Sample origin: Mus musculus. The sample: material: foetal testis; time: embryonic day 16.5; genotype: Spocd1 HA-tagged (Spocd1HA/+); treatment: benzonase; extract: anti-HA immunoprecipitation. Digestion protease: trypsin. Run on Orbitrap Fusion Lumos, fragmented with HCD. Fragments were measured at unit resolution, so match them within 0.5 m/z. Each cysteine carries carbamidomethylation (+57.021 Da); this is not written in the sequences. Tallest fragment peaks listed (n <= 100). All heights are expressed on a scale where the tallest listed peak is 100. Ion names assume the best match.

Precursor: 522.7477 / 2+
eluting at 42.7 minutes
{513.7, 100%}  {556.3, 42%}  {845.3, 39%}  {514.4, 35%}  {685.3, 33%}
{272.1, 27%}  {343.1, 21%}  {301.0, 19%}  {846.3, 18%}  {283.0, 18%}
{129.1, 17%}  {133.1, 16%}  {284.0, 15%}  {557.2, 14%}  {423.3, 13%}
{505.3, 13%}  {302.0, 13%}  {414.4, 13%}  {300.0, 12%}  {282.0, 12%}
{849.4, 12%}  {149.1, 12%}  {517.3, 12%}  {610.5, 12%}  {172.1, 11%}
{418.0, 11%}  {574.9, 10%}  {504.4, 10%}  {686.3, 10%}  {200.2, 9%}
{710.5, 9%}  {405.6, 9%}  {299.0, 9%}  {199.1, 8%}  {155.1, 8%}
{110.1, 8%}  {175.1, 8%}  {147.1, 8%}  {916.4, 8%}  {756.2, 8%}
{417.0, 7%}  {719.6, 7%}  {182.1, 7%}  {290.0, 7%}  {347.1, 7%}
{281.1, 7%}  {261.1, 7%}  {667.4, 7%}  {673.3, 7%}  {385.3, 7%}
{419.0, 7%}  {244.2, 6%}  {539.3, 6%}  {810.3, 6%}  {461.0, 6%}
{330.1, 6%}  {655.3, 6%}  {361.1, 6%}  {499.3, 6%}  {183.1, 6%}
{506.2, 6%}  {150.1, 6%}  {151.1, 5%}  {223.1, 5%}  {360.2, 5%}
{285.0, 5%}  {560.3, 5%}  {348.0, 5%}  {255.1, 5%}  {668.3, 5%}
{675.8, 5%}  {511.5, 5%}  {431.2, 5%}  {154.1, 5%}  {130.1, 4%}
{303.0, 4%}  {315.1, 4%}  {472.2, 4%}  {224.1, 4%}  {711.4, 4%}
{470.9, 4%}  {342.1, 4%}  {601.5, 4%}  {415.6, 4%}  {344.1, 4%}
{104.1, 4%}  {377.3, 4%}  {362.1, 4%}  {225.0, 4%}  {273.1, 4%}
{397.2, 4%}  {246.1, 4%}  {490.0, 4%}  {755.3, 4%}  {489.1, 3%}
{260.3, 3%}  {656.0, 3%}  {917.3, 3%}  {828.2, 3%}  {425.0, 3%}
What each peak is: 175.1 [y1 +R]; 272.1 [y2 +P]; 385.3 [y3 +L]; 499.3 [y4 +N]; 556.3 [y5 +G]; 685.3 [y6 +E]; 845.3 [y7 +C]; 423.3 [y7++]; 916.4 [y8 +A]; 200.2 [b2 +QA]; 360.2 [b3 +C]; 489.1 [b4 +E]; 255.1 [y2-NH3]; 667.4 [y6-H2O]; 182.1 [b2-H2O]; 342.1 [b3-H2O]; 472.2 [b4-NH3]; 755.3 [b7-H2O]; 756.2 [b7-NH3]; 172.1 [a2]; 343.1 [b3-NH3 or y6++]; 513.7 [parent-H2O++]; 557.2 [y5 13C]; 686.3 [y6 13C]; 846.3 [y7 13C]; 917.3 [y8 13C]
Best candidate: QACEGNLPR
Conf.: 0.99
Mods: only the fixed ones; Molecular formula: C41H69N15O15S; Theoretical neutral mass: 1043.4818 Da; Backbone bonds with an ion: 8 of 8; From protein: Anaphase-promoting complex subunit 1 (Anapc1, P53995); Residues: 986-994; Observed mass: 1043.481 Da; Order not shown by the fragments: none